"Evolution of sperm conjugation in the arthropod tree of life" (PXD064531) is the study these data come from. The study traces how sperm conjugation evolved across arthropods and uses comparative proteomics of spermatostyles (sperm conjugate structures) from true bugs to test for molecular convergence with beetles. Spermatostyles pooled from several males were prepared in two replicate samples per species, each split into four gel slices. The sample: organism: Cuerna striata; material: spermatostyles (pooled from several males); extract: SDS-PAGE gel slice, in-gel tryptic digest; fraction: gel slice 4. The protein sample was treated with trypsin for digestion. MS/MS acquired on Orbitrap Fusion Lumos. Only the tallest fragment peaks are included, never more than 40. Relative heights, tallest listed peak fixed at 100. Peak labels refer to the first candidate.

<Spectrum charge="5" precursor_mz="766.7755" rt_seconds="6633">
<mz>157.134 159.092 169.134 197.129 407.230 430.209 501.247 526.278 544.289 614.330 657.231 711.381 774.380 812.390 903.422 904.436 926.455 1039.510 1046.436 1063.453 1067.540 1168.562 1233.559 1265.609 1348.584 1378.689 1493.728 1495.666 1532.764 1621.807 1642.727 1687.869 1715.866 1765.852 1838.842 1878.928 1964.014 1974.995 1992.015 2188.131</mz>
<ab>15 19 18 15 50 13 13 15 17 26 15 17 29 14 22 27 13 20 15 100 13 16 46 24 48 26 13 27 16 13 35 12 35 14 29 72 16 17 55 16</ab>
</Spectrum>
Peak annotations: 157.134 -> a2; 159.092 -> imm. W; 169.134 -> internal-PV-CO; 197.129 -> internal-PV; 407.230 -> y3; 430.209 -> internal-WKD; 501.247 -> internal-AWKD; 526.278 -> y4-H2O; 544.289 -> y4; 614.330 -> b5; 711.381 -> b6; 774.380 -> y6; 903.422 -> y7; 1063.453 -> y8; 1233.559 -> y10; 1348.584 -> y11; 1495.666 -> y12; 1642.727 -> y13; 1687.869 -> a14; 1715.866 -> b14; 1838.842 -> y15; 1878.928 -> b15; 1964.014 -> a16; 1974.995 -> b16-NH3; 1992.015 -> b16; 2188.131 -> b18
Leading candidate: IAWKDPIENLNFHHYLPVFFDGLC(cam)ETEHPYK (very strong, 99%)
Modifications: carbamidomethylation on C24
Calculated monoisotopic mass: 3828.8399 Da
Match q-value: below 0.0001
From protein: Parkin coregulated gene protein homolog (g.27822, A0A1B6G4I2)
Neutral mass: 3828.841 Da
Order not fixed by the main ion series: I1-D5, I7-H14, P17-V18, G22-L23, T26-E27, P29-K31